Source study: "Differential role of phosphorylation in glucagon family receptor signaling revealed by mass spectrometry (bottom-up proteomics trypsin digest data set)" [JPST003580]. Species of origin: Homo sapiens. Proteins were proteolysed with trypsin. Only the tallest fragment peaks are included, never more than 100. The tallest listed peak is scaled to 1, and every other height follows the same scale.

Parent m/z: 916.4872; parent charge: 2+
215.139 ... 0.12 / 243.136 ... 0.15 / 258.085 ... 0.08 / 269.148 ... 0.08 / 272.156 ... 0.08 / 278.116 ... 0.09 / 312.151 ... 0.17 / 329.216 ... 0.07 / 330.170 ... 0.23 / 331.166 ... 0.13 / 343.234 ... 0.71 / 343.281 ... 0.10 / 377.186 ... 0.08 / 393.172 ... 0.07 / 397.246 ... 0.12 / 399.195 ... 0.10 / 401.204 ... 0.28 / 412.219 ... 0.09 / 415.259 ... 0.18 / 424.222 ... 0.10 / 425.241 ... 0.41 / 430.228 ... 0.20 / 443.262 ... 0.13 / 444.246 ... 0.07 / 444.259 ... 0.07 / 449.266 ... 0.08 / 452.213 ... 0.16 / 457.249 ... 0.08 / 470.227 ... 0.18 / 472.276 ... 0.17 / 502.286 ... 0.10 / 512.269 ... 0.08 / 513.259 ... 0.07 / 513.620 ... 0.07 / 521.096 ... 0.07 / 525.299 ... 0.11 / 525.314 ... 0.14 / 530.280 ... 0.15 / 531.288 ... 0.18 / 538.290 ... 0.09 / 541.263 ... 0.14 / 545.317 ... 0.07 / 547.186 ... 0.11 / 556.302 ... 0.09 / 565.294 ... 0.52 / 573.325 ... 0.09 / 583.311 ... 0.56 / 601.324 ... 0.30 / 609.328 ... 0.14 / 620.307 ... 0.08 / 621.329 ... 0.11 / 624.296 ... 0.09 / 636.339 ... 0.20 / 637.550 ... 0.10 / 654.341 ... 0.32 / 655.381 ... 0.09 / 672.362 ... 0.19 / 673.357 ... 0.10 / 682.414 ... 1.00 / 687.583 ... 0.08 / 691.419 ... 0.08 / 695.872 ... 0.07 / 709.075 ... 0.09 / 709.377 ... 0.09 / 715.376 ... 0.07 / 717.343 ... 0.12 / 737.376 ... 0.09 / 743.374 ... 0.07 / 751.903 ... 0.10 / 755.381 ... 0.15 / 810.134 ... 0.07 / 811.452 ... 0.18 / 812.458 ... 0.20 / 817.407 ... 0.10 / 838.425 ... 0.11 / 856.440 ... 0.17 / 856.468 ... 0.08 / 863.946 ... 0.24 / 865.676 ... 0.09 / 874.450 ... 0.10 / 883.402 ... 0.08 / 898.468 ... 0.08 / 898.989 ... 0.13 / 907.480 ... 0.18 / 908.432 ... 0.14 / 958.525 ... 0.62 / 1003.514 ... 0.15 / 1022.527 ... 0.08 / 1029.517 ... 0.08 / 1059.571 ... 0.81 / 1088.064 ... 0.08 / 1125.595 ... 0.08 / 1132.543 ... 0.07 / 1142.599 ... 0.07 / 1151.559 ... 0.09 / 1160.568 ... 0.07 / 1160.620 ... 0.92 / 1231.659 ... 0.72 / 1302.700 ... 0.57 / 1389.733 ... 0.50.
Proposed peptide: LESLSAATTFEPLEPVK
Match confidence: 99%
PTMs: none
Molecular formula: C83H134N18O28
Calculated monoisotopic mass: 1830.9615 Da
Intensity explained: 56%
Cleavages seen: 12 of 16
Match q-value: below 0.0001
Protein: Nuclear pore complex protein Nup93 (NUP93, Q8N1F7)
Fragment annotation: 215.139 -> a2+ | 243.136 -> b2+ | 312.151 -> b3-H2O+ | 330.170 -> b3+ | 343.234 -> y3+ | 425.241 -> b4-H2O+ | 472.276 -> y4+ | 502.286 -> a5+ | 512.269 -> b5-H2O+ | 530.280 -> b5+ | 573.325 -> a6+ | 583.311 -> b6-H2O+ | 601.324 -> b6+ | 654.341 -> b7-H2O+ | 672.362 -> b7+ | 682.414 -> y6+ | 751.903 -> y14++ | 755.381 -> b8-H2O+ | 811.452 -> y7+ | 856.440 -> b9-H2O+ | 874.450 -> b9+ | 907.480 -> p-H2O++ | 958.525 -> y8+ | 1003.514 -> b10-H2O+ | 1059.571 -> y9+ | 1132.543 -> b11-H2O+ | 1142.599 -> y10-H2O+ | 1160.620 -> y10+ | 1231.659 -> y11+ | 1302.700 -> y12+ | 1389.733 -> y13+